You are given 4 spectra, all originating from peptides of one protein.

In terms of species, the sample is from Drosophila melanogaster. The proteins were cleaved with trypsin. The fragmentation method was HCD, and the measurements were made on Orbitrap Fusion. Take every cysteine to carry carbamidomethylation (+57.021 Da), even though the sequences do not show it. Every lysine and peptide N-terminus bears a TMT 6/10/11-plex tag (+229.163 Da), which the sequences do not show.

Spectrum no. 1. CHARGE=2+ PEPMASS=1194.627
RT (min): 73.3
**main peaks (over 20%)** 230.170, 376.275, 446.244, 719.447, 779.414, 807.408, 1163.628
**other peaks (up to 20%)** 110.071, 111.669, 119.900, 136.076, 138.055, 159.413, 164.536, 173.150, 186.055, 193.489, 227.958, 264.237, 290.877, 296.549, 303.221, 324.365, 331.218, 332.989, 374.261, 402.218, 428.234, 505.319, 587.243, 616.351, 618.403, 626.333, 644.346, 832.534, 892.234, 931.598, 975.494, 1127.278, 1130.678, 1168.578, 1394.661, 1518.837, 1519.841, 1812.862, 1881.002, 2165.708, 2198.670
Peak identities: y1 = 376.275; y2 = 505.319; y3 = 618.403; y4 = 719.447; y5 = 832.534; y6 = 931.598; b1 = 331.218; b2 = 446.244; b4 = 644.346; b5 = 807.408; b7 = 975.494; b2-H2O = 428.234; b4-H2O = 626.333; a1 = 303.221; a4 = 616.351; a5 = 779.414; imm(Y) = 136.076; intact tag = 230.170
First choice: TDPTYPAGYM[+15.9949]DVITLEK
Conf.: 99%

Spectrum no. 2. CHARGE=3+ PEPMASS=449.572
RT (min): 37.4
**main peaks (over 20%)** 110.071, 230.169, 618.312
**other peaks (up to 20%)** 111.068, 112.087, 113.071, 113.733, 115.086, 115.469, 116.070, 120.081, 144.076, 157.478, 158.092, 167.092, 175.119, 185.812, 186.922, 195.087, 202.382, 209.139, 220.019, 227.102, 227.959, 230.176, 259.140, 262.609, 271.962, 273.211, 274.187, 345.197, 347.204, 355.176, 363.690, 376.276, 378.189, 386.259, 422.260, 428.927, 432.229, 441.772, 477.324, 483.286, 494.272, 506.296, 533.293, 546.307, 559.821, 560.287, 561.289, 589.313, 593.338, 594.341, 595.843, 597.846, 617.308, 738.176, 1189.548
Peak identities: y1 = 175.119; y3 = 347.204; y4 = 494.272; y5 = 593.338; b1 = 345.197; b2 = 432.229; b3 = 560.287; b4 = 617.308; y1-NH3 = 158.092; y2-NH3 = 259.140; a4 = 589.313; internal GH-CO = 167.092; internal GH = 195.087; imm(H) = 110.071; imm(R-NH3) = 112.087; imm(F) = 120.081; intact tag = 230.169
First choice: DSQGHVFATR
Conf.: 99%

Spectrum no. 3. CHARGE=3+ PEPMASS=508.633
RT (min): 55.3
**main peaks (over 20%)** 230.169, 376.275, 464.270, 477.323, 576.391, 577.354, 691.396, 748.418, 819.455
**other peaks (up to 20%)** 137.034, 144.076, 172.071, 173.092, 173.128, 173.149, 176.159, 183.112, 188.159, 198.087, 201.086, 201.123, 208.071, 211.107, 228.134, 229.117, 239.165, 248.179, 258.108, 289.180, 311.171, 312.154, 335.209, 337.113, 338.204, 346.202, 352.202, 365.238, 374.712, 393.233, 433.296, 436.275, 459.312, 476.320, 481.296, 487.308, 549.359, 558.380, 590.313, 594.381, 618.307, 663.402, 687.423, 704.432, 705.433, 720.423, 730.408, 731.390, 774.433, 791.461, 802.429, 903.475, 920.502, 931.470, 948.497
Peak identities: y1 = 376.275; y2 = 477.323; y2²⁺ = 239.165; y3 = 576.391; y4 = 705.433; b1 = 393.233; b2 = 464.270; b3 = 577.354; b4 = 691.396; b5 = 748.418; b6 = 819.455; b7 = 948.497; y2-H2O = 459.312; y3-H2O = 558.380; y4-H2O = 687.423; b5-H2O = 730.408; b5-NH3 = 731.390; b6-NH3 = 802.429; b7-NH3 = 931.470; a1 = 365.238; a2 = 436.275; a3 = 549.359; a4 = 663.402; a5 = 720.423; a6 = 791.461; a7 = 920.502; internal NG-CO = 144.076; internal NG = 172.071; internal AE-CO = 173.092; internal VT-CO = 173.128; internal VT-H2O = 183.112; internal AE = 201.086; internal VT = 201.123; internal EV-H2O = 211.107; internal LN = 228.134; internal EV = 229.117; internal GAE = 258.108; intact tag = 230.169
First choice: YALNGAEVTK
Conf.: 99%

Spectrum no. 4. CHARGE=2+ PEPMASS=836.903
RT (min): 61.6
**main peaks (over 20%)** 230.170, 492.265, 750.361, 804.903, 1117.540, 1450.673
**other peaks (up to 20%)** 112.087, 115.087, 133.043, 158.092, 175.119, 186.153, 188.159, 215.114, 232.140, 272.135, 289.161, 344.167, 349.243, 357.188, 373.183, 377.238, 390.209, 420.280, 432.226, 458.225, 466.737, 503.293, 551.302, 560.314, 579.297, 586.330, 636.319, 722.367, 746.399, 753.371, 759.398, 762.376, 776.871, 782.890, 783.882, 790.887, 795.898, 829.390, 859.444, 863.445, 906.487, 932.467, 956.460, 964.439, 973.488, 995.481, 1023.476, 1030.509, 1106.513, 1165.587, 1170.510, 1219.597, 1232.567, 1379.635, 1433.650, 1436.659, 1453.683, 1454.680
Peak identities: y1 = 175.119; y2 = 232.140; y3 = 289.161; y4 = 390.209; y5 = 503.293; b1 = 377.238; b2 = 492.265; b3 = 579.297; b4 = 636.319; b5 = 750.361; b6 = 863.445; b7 = 1023.476; b8 = 1170.510; y1-NH3 = 158.092; y2-NH3 = 215.114; y3-NH3 = 272.135; y4-NH3 = 373.183; y6-CH4SO = 586.330; y8-CH4SO = 859.444; y9-CH4SO = 973.488; y10-CH4SO = 1030.509; y11-CH4SO = 1117.540; y12-CH4SO = 1232.567; b8-CH4SO = 1106.513; b9-CH4SO = 1219.597; a1 = 349.243; a3 = 551.302; a5 = 722.367; a7 = 995.481; p-CH4SO²⁺ = 804.903; imm(R-NH3) = 112.087; imm(C(cam)) = 133.043; intact tag = 230.170
First choice: FDSGNLCM[+15.9949]ITGGR
Conf.: 99%

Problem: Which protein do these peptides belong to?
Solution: Small ribosomal subunit protein eS4 (RpS4, P41042).

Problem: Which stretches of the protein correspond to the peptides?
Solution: YALNGAEVTK (54-63), TDPTYPAGYMDVITLEK (78-94), FDSGNLCMITGGR (175-187), DSQGHVFATR (212-221).

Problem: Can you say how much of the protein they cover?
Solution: Sequence coverage: 50/261 residues, 19%.